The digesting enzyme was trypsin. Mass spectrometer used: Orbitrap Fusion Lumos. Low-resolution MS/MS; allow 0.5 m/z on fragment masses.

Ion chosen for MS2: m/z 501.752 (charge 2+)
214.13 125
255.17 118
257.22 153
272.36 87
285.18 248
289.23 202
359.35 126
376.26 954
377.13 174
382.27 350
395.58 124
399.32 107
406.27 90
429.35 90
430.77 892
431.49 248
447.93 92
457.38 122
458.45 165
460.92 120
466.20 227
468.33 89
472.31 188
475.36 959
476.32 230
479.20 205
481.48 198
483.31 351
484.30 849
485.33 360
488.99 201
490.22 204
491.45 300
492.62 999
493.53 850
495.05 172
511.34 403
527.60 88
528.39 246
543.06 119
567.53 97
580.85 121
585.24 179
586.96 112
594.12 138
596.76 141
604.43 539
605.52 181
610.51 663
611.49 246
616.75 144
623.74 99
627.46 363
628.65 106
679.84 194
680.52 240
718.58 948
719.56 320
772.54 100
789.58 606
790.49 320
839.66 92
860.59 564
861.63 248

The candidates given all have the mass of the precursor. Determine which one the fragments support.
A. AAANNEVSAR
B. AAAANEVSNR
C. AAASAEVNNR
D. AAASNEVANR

B. Matched ions (b and y): 6 for A, 16 for B, 7 for C and 7 for D.

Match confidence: high, 99%
Labelled peaks: 214.13: b3; 257.22: a4; 285.18: b4; 289.23: y2; 359.35: y3-NH3; 376.26: y3; 377.13: y3 iso1; 395.58: y7(2+); 399.32: b5; 430.77: y8(2+); 457.38: y4-H2O or y9-H2O(2+); 475.36: y4; 476.32: y4 iso1; 492.62: p-H2O(2+); 528.39: b6; 604.43: y5; 605.52: y5 iso1; 627.46: b7; 628.65: b7 iso1; 718.58: y6; 719.56: y6 iso1; 772.54: y7-NH3; 789.58: y7; 790.49: y7 iso1; 860.59: y8; 861.63: y8 iso1